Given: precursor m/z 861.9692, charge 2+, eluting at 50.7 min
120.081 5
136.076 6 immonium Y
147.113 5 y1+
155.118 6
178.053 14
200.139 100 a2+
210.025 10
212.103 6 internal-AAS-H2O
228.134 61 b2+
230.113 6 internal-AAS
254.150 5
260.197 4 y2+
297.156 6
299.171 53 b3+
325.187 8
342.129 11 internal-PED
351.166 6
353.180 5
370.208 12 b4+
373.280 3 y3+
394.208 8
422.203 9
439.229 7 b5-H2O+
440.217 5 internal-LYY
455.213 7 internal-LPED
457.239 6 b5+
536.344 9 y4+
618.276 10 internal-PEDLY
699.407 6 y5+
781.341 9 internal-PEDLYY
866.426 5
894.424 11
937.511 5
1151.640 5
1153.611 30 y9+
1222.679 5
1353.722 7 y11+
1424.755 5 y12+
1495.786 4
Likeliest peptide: (cam)-GLAASLPEDLYYLIK (confidence 0.70) or none of these (confidence 0.30)

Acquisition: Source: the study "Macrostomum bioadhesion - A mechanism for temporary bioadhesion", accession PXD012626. The sample was obtained from Macrostomum lignano. Sample details: strain: DV1; material: adhesive footprints. The sample was digested using trypsin. Data were collected with HCD fragmentation on Q Exactive.